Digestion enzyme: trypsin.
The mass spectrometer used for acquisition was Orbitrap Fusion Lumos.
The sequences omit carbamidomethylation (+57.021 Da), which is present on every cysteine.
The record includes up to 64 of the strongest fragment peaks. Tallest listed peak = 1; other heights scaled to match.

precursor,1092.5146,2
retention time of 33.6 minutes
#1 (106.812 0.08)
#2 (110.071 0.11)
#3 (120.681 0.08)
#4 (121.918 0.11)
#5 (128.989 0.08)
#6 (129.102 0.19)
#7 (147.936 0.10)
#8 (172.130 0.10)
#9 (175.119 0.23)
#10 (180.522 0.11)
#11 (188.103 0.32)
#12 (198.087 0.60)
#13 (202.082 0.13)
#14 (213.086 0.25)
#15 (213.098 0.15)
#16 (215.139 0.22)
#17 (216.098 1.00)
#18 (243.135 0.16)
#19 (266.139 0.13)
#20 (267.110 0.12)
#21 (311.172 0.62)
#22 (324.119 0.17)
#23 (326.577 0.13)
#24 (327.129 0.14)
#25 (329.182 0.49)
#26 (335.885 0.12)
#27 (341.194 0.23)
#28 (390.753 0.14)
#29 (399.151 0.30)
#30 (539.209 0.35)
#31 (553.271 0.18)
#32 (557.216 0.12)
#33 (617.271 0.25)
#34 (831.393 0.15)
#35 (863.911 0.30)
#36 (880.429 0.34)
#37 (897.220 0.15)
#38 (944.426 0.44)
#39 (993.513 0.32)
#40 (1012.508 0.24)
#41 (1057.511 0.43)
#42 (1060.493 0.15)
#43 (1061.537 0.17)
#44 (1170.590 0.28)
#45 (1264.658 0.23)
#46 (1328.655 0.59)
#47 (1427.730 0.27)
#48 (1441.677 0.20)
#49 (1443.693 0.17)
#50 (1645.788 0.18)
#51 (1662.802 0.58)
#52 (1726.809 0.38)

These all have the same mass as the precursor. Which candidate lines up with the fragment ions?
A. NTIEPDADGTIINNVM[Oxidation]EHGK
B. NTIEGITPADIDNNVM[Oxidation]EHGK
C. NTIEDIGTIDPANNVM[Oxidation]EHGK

The peptide is NTIEPDADGTIINNVM[Oxidation]EHGK (A). Matched b and y fragment ions: 11 for A, 8 for B and 8 for C.

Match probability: 0.99
Matched peaks: 110.071: imm. H; 129.102: y1-18; 188.103: a2; 198.087: b2-18; 213.086: internal PD; 215.139: internal TI; 216.098: b2; 243.135: internal IE; 267.110: internal EH; 311.172: b3-18; 329.182: b3; 341.194: y3; 399.151: internal PDAD; 553.271: y5-64; 617.271: y5; 863.911: y16(2+); 880.429: y8-64; 944.426: y8; 993.513: y9-64; 1057.511: y9; 1170.590: y10; 1264.658: y12-64; 1328.655: y12; 1443.693: y13; 1662.802: y16-64; 1726.809: y16